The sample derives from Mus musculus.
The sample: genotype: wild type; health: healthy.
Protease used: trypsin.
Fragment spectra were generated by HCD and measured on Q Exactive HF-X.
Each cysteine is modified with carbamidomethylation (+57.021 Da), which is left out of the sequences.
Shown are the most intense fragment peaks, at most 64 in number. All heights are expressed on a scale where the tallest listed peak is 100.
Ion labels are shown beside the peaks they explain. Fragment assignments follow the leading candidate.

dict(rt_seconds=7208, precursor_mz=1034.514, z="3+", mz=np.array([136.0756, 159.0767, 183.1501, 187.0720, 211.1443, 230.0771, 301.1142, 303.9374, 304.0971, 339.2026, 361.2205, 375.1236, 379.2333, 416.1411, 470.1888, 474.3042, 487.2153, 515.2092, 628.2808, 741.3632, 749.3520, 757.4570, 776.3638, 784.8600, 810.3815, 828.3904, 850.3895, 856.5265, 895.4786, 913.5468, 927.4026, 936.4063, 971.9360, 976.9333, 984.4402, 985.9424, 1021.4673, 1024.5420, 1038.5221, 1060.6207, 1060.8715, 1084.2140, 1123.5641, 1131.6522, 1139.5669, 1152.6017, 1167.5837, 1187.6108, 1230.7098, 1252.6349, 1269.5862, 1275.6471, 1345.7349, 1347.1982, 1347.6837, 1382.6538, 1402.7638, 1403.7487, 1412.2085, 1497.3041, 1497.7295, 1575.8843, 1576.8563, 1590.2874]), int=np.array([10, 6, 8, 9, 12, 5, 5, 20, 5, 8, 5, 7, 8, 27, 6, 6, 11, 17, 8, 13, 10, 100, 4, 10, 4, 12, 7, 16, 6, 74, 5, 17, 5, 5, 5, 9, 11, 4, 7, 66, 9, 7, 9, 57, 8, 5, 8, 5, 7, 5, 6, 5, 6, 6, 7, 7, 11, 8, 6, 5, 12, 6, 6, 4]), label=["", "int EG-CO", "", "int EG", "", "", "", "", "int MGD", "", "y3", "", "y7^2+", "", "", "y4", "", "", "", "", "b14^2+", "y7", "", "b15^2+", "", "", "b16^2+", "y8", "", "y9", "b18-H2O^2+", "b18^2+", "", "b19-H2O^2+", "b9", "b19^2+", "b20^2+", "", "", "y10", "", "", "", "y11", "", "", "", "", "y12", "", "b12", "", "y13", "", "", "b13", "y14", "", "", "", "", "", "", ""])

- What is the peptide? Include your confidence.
  1. GSDDPDQIREGVLDAMGDVAFGVPSVIVSR: 99%

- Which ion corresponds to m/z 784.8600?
  The annotation at m/z 784.8600 is b15^2+, which stands for the first 15 residues (GSDDPDQIREGVLDA), charge 2+.

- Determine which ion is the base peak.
  The ion y7 accounts for m/z 757.4570: the last 7 residues (PSVIVSR), charge 1+.